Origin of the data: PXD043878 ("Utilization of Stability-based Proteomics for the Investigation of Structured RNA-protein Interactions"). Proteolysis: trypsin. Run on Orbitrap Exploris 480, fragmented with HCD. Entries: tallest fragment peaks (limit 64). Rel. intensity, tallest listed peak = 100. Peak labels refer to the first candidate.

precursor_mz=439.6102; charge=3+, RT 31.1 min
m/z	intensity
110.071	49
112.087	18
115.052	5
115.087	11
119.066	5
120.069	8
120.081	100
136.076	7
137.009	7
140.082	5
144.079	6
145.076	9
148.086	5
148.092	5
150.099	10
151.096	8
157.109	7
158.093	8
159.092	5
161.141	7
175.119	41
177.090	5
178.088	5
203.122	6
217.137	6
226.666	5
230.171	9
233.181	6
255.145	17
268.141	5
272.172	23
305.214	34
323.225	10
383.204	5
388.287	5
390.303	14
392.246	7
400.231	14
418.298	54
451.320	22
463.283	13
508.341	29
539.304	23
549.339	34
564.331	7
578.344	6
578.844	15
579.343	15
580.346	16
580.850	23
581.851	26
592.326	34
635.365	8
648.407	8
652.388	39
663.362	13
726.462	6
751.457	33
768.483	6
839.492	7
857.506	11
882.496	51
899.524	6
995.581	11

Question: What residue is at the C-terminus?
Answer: Arginine (R)

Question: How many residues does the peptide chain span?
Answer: A total of 8 residues.

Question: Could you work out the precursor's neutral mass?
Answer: Using (m/z − 1.00728) × 3, the mass is 1315.809 Da.

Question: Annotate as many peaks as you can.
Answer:
175.119  y1
272.172  y2
400.231  y3
768.483  y6
899.524  y7
418.298  b1
549.339  b2
648.407  b3
157.109  y1-H2O
158.093  y1-NH3
255.145  y2-NH3
383.204  y3-NH3
539.304  y4-NH3
652.388  y5-NH3
751.457  y6-NH3
882.496  y7-NH3
390.303  a1
112.087  imm(R-NH3)
305.214  cleaved tag

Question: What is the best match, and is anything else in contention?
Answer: (tmtpro)-LMVLRQPR
Posterior probability: 99%
Also possible: none in contention